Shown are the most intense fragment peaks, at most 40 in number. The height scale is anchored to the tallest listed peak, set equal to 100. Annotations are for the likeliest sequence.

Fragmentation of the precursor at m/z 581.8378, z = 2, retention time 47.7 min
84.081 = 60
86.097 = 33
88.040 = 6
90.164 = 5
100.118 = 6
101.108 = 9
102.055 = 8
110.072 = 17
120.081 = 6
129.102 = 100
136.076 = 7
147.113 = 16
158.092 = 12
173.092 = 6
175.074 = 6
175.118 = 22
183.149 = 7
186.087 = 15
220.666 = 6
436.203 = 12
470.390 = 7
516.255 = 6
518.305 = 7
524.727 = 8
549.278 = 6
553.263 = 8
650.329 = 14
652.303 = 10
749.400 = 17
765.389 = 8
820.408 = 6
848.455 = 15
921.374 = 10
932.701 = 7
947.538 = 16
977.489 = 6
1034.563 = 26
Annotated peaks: 147.113 is y1 +K, 436.203 is y4 +SSD, 549.278 is y5 +L, 650.329 is y6 +T, 749.400 is y7 +V, 848.455 is y8 +V, 947.538 is y9 +V, 1034.563 is y10 +S, 129.102 is y1-18, 101.108 is a1, 84.081 is K-17 immonium, 86.097 is L/I immonium, 88.040 is D immonium
Possible identities:
1) KSVVVTLSSDK: 0.99
PTMs: none
Molecular formula: C50H91N13O18
Share of listed intensity explained: 62%
Cleavages seen: 8 of 10
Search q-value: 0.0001

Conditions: Sample organism: Arabidopsis thaliana. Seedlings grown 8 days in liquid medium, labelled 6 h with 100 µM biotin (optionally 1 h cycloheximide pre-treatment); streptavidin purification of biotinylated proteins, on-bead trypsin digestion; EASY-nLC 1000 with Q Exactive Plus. Digest: trypsin. The measurements were made on Q Exactive Plus.